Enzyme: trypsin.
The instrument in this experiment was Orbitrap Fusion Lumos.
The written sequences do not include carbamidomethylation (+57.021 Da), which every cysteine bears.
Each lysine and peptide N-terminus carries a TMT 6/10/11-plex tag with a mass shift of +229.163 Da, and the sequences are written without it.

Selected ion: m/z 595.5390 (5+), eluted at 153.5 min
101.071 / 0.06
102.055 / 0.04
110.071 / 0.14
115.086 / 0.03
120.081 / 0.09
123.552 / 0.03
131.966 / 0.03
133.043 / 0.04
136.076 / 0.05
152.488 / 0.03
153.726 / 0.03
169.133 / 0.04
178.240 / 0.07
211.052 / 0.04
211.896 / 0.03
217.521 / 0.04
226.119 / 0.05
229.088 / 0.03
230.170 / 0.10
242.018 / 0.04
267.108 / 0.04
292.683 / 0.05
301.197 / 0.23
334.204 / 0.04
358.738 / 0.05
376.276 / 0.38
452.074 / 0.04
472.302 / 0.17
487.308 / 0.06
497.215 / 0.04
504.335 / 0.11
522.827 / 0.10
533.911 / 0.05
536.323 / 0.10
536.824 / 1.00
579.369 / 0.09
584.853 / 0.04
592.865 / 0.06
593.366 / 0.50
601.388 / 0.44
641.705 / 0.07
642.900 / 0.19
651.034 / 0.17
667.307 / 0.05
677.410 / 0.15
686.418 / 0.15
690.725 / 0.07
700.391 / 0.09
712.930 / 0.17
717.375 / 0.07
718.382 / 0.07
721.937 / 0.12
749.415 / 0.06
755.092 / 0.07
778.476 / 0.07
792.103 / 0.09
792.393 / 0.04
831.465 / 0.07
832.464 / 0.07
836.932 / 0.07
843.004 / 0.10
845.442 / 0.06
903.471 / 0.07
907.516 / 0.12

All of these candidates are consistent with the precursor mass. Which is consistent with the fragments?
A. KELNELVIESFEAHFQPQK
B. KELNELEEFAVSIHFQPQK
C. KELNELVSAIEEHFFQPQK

Pick C, KELNELVSAIEEHFFQPQK. The matched b and y ions number 10 for A, 9 for B and 16 for C.

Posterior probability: 0.99
Peak labels: 536.824 = b5(2+); 593.366 = b6(2+); 601.388 = y3; 376.276 = y1; 301.197 = y3(2+); 642.900 = b7(2+); 472.302 = b4(2+); 651.034 = b13(3+); 712.930 = b9-18(2+); 677.410 = b8-18(2+); 686.418 = b8(2+); 110.071 = imm H; 907.516 = b12(2+); 721.937 = b9(2+); 504.335 = y2; 230.170 = whole tag; 843.004 = b11(2+); 120.081 = imm F; 836.932 = y12-17(2+); 778.476 = b10(2+); 845.442 = y12(2+); 487.308 = y2-17; 101.071 = imm Q; 226.119 = internal QP; 292.683 = y3-17(2+); 358.738 = b2(2+); 267.108 = internal EH; 584.853 = b6-17(2+); 102.055 = imm E